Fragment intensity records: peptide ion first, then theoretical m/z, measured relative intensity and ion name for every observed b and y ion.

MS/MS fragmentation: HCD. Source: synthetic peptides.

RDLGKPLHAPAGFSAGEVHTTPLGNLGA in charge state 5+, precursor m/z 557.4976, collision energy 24
1120.582;1%[b22^2+]  1072.056;3%[b21^2+]  988.569;1%[b9]  971.008;1%[b19^2+]  917.532;1%[b8]  852.944;4%[b17^2+]
843.457;10%[y9]  842.107;67%[b25^3+]  804.092;100%[b24^3+]  788.423;2%[b16^2+]  785.085;37%[b23^3+]  759.912;5%[b15^2+]
747.391;2%[b22^3+]  738.715;1%[y23^3+]  724.394;12%[b14^2+]  715.040;74%[b21^3+]  712.362;1%[y15^2+]  680.878;28%[b13^2+]
667.389;1%[b6]  647.674;3%[b19^3+]  641.362;1%[y7]  633.328;1%[y13^2+]  607.344;28%[b12^2+]  578.833;5%[b11^2+]
570.336;2%[b5]  568.965;4%[b17^3+]  525.951;3%[b16^3+]  506.944;6%[b15^3+]  494.788;23%[b9^2+]  483.265;14%[b14^3+]
459.269;5%[b8^2+]  454.254;6%[b13^3+]  442.241;1%[b4]  405.232;2%[b12^3+]  386.224;1%[b11^3+]  374.203;1%[y4]
330.194;1%[b9^3+]  306.515;1%[b8^3+]  272.135;2%[b2]  260.160;11%[y3]  147.076;48%[y2]

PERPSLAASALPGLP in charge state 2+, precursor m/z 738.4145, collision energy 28
1360.758;9%[b14]  1247.674;18%[b13]  1093.600;100%[b11]  980.516;26%[b10]  909.479;3%[b9]  822.447;8%[b8]
751.410;4%[b7]  680.883;7%[b14^2+]  680.373;3%[b6]  624.341;22%[b13^2+]  595.830;7%[b12^2+]  547.304;19%[b11^2+]
490.762;32%[b10^2+]  455.243;10%[b9^2+]  411.727;3%[b8^2+]  383.229;51%[y4]  286.176;3%[y3]  229.155;11%[y2]
227.103;4%[b2]  116.071;18%[y1]

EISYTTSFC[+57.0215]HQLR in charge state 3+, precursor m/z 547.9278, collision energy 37
1149.547;25%[y9]  1048.499;25%[y8]  947.452;75%[y7]  860.420;43%[y6]  713.351;67%[y5]  575.277;23%[y9^2+]
553.320;60%[y4]  524.753;29%[y8^2+]  474.229;33%[y7^2+]  416.262;34%[y3]  357.179;21%[y5^2+]  288.203;31%[y2]
277.164;10%[y4^2+]  243.134;38%[b2]  175.119;100%[y1]

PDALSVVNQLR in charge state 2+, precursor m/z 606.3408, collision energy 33
1114.621;28%[y10]  999.595;32%[y9]  928.557;28%[y8]  815.473;100%[y7]  728.441;32%[y6]  629.373;41%[y5]
530.305;20%[y4]  484.240;9%[b5]  416.262;7%[y3]  397.208;13%[b4]  288.203;4%[y2]  284.124;89%[b3]
213.087;50%[b2]  175.119;16%[y1]

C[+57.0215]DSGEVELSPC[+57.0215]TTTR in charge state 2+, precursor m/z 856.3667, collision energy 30
1436.669;14%[y13]  1349.637;15%[y12]  1292.615;8%[y11]  1163.573;56%[y10]  1064.504;95%[y9]  977.388;5%[b9]
935.461;60%[y8]  890.356;8%[b8]  822.377;100%[y7]  777.272;15%[b7]  735.345;93%[y6]  648.229;15%[b6]
638.293;2%[y5]  549.161;32%[b5]  478.262;4%[y4]  420.118;7%[b4]  377.214;7%[y3]  363.097;22%[b3]
276.167;1%[y2]  276.065;27%[b2]  175.119;4%[y1]

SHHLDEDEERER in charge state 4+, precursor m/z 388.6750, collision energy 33
834.338;2%[b7]  664.297;13%[y10^2+]  595.768;37%[y9^2+]  590.268;7%[b5]  589.305;2%[y4]  539.226;100%[y8^2+]
488.887;8%[y11^3+]  481.712;78%[y7^2+]  475.241;4%[b4]  460.263;2%[y3]  443.201;14%[y10^3+]  417.191;51%[y6^2+]
362.157;70%[b3]  359.678;74%[y5^2+]  304.162;19%[y2]  295.638;17%[b5^2+]  295.156;70%[y4^2+]  238.124;2%[b4^2+]
230.635;26%[y3^2+]  225.098;52%[b2]  197.107;5%[y4^3+]  181.582;10%[b3^2+]  175.119;36%[y1]

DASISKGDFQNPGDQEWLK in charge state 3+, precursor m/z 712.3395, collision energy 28
1163.533;13%[b11]  1086.521;18%[y9]  1049.490;13%[b10]  974.974;18%[y17^2+]  972.479;100%[y8]  931.458;5%[y16^2+]
921.431;13%[b9]  875.426;43%[y7]  874.916;17%[y15^2+]  831.400;5%[y14^2+]  818.404;11%[y6]  774.363;12%[b8]
703.377;9%[y5]  659.336;2%[b7]  582.270;6%[b11^2+]  575.319;6%[y4]  543.764;8%[y9^2+]  525.249;4%[b10^2+]
486.743;98%[y8^2+]  474.219;3%[b5]  461.219;4%[b9^2+]  446.276;7%[y3]  387.187;3%[b4]  274.103;22%[b3]
260.197;8%[y2]  187.071;29%[b2]  147.113;11%[y1]

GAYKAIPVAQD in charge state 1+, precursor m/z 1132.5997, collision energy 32
871.504;7%[b9]  800.466;13%[b8]  642.346;16%[y6]  604.345;84%[b6]  529.262;82%[y5]  491.261;100%[b5]
420.224;13%[b4]  333.140;13%[y3]  292.129;9%[b3]

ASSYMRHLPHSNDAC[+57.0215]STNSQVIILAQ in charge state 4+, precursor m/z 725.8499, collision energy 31
1285.597;5%[b23^2+]  1229.055;15%[b22^2+]  1172.513;28%[b21^2+]  1122.979;28%[b20^2+]  1058.950;7%[b19^2+]  1015.434;16%[b18^2+]
958.412;10%[b17^2+]  946.456;22%[b8]  907.888;11%[b16^2+]  864.372;21%[b15^2+]  833.372;2%[b7]  819.706;6%[b22^3+]
784.357;23%[b14^2+]  782.011;25%[b21^3+]  748.988;22%[b20^3+]  748.839;16%[b13^2+]  706.302;36%[b19^3+]  677.292;5%[b18^3+]
590.788;2%[b10^2+]  576.584;4%[b15^3+]  557.366;5%[y5]  523.241;8%[b14^3+]  499.561;5%[b13^3+]  473.732;1%[b8^2+]
444.282;6%[y4]  331.198;13%[y3]  218.114;61%[y2]  159.076;1%[b2]  147.076;100%[y1]